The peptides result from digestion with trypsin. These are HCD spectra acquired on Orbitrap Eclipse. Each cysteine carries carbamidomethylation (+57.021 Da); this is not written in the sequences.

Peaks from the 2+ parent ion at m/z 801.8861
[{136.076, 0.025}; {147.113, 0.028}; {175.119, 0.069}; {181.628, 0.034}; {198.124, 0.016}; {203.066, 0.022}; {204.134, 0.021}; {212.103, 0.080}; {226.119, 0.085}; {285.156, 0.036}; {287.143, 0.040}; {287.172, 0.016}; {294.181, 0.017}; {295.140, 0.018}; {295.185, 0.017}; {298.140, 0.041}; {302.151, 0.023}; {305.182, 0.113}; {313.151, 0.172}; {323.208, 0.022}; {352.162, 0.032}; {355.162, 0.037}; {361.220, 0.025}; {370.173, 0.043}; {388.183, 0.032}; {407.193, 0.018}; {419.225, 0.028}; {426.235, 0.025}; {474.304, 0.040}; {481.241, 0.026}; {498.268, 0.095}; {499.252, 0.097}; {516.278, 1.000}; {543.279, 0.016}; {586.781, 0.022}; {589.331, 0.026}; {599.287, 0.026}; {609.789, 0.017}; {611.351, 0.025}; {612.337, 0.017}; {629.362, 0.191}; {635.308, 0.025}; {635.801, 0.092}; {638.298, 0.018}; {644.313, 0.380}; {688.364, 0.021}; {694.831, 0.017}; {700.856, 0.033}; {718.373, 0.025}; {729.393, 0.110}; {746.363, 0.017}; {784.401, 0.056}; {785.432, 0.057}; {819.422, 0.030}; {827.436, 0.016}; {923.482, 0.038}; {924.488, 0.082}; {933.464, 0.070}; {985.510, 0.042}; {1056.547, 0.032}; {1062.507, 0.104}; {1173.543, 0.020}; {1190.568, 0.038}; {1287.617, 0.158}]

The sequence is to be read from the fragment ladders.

With a charge of 2+, the precursor at m/z 801.8861 amounts to 1601.758 Da as a neutral molecule.

Series: y; read from: C-terminus; start: water plus a proton (19.018):
y1 175.119: +156.101 = R
y3 361.220: +186.101 = a gap that may be S + V (this step gives no order)
y4 474.304: +113.084 = L/I
y5 589.331: +115.027 = D
y6 718.373: +129.042 = E
y7 819.422: +101.049 = T
y8 933.464: +114.042 = N
y9 1062.507: +129.043 = E
y10 1190.568: +128.061 = Q
y11 1287.617: +97.049 = P
MH+ minus the last y ion: 315.15 = unidentified residues

Putting the steps together: {315.15}PQENTEDL{186.101}R. This is not a full sequence. L = Leu or Ile.

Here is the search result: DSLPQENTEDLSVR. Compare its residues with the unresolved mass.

315.15 = DSL (calculated 315.143)
186.101 = SV (calculated 186.100)
Whole peptide: calculated 1601.753 Da, measured 1601.758.

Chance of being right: 0.99
Explained peaks:
| m/z | ion |
|---|---|
| 175.12 | y1 |
| 203.07 | b2 |
| 298.14 | b3-H2O |
| 355.16 | PQE internal |
| 361.22 | y3 |
| 426.24 | SLPQ internal |
| 474.30 | y4 |
| 586.78 | y10-H2O(2+) |
| 589.33 | y5 |
| 635.31 | y11-H2O(2+) |
| 635.80 | y11-NH3(2+) |
| 644.31 | y11(2+) |
| 700.86 | y12(2+) |
| 718.37 | y6 |
| 819.42 | y7 |
| 933.46 | y8 |
| 1062.51 | y9 |
| 1173.54 | y10-NH3 |
| 1190.57 | y10 |
| 1287.62 | y11 |